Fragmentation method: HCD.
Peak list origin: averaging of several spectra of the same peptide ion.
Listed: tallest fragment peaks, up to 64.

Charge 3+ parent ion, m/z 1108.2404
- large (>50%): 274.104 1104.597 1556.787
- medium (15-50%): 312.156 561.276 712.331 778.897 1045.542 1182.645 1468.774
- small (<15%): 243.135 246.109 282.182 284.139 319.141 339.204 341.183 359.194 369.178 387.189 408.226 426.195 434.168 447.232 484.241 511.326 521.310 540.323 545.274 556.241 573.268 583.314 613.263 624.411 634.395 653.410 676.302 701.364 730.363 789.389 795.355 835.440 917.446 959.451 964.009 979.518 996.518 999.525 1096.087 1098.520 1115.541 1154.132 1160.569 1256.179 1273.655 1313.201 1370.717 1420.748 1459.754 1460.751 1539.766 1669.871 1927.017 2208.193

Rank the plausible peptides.
SGELPVDNFGVPLAGSLIPWIDKQLDNGQSR
Confidence: 0.99
Runners-up: none

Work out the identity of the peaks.
447.232 (y4+), 561.276 (y5+), 676.302 (y6+), 789.389 (y7+), 917.446 (y8+), 1045.542 (y9+), 1160.569 (y10+), 1273.655 (y11+), 1556.787 (y13+), 778.897 (y13++), 1669.871 (y14+), 835.440 (y14++), 1927.017 (y17+), 964.009 (y17++), 999.525 (y18++), 2208.193 (y20+), 1104.597 (y20++), 1154.132 (y21++), 1182.645 (y22++), 1256.179 (y23++), 1313.201 (y24++), 1370.717 (y25++), 1468.774 (y27++), 274.104 (b3+), 387.189 (b4+), 484.241 (b5+), 583.314 (b6+), 959.451 (b9+), 1115.541 (b11+), 1539.766 (y13-NH3+), 1096.087 (y20-NH3++), 369.178 (b4-H2O+), 795.355 (b8-NH3+), 1098.520 (b11-NH3+), 246.109 (a3+), 359.194 (a4+), 243.135 (internal EL), 282.182 (internal PLA), 284.139 (internal PW), 312.156 (internal PVD), 319.141 (internal NFG), 339.204 (internal PLAG), 426.195 (internal PVDN), 434.168 (internal DNFG), 573.268 (internal PVDNF)

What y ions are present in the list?
y4, y5, y6, y7, y8, y9, y10, y11, y13, y14, y17, y18, y20, y21, y22, y23, y24, y25 and y27.

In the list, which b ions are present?
b3, b4, b5, b6, b9 and b11.

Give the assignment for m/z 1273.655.
You are looking at y11+ at m/z 1273.655, which corresponds to the last 11 residues (IDKQLDNGQSR), charge 1+.

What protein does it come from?
Aspartate-semialdehyde dehydrogenase (asd, P0A9Q9), residues 210 to 240.